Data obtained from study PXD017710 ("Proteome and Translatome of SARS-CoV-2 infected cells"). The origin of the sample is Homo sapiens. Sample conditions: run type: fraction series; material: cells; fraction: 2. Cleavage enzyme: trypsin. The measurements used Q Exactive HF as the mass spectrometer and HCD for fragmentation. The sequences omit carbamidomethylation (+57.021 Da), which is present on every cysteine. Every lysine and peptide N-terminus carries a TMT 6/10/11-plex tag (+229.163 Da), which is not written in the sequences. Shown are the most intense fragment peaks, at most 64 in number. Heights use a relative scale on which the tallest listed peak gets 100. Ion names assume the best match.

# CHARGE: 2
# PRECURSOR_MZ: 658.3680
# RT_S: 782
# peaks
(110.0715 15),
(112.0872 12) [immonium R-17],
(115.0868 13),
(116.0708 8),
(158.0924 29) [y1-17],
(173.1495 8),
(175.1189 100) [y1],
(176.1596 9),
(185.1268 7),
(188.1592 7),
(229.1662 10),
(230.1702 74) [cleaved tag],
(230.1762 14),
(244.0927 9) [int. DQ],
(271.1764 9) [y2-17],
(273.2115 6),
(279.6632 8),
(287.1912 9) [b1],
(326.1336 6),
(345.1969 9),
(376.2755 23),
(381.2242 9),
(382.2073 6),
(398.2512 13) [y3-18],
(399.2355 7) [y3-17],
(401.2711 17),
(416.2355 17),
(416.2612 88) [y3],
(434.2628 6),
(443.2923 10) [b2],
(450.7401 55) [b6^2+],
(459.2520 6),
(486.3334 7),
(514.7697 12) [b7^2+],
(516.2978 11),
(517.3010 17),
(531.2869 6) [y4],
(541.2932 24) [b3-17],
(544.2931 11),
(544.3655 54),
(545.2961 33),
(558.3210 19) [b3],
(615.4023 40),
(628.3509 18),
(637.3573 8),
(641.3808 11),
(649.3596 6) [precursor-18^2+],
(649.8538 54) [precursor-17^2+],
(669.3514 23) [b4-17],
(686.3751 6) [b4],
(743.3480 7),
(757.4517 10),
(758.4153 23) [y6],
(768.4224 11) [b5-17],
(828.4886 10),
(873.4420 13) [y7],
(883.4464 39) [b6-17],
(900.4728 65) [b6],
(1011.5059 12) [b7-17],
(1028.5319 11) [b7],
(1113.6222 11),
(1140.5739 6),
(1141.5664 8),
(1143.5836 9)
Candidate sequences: {"GRDQVDQLR": "99%"}
Calculated monoisotopic mass: 1314.7207 Da
Share of listed intensity explained: 61%
Taxon: Homo sapiens